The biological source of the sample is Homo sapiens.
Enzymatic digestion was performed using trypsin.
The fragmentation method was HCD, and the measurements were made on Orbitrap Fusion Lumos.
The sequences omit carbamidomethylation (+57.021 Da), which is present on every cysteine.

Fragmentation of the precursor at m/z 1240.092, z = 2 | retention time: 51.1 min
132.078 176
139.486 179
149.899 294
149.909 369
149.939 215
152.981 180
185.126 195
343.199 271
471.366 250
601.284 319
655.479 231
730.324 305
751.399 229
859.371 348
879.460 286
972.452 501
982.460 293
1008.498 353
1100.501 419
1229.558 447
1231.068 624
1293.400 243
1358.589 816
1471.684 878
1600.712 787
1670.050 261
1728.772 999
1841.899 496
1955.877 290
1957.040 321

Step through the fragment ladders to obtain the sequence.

The precursor sits at m/z 1240.092 with charge 2+, so the neutral mass is 2478.169 Da.

y series, C-terminal residue first, counted from water plus a proton (19.018):
y1 185.126: +166.108 = R(+10.01)
y3 343.199: +158.073 = a gap, perhaps A + S, or G + T
y5 601.284: +258.085 = possibly E + E
y6 730.324: +129.040 = E
y7 859.371: +129.047 = E
y8 972.452: +113.081 = L/I
y9 1100.501: +128.049 = Q
y10 1229.558: +129.057 = E
y11 1358.589: +129.031 = E
y12 1471.684: +113.095 = L/I
y13 1600.712: +129.028 = E
y14 1728.772: +128.060 = Q
MH+ exceeds the last y ion by 750.40, corresponding to a gap, not read here

Beginning at a proton (1.007), read the b ions from the N-terminus:
b? 751.399: +750.392 = a gap, not read here
b? 879.460: +128.061 = Q
b? 1008.498: +129.038 = E

Combined: [750.392 Da]QELEEQLEE[258.085 Da][158.073 Da]R(+10). These steps give only the mass of each gap. I and L are not distinguished.

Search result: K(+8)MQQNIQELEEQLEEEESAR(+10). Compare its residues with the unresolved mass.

750.392 Da is K(+8)MQQNI, whose residues add up to 750.394.
258.085 Da is EE, whose residues add up to 258.085.
158.073 Da is SA, whose residues add up to 158.069.
Its calculated mass is 2478.166 Da, and the precursor gives 2478.169.

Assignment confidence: confident, 99%
Ion assignments: 185.126 y1, 343.199 y3, 601.284 y5, 730.324 y6, 859.371 y7, 972.452 y8, 1100.501 y9, 1229.558 y10, 1358.589 y11, 1471.684 y12, 1600.712 y13, 1728.772 y14, 1841.899 y15, 1955.877 y16, 751.399 b6, 879.460 b7, 1008.498 b8, 1231.068 parent-18^2+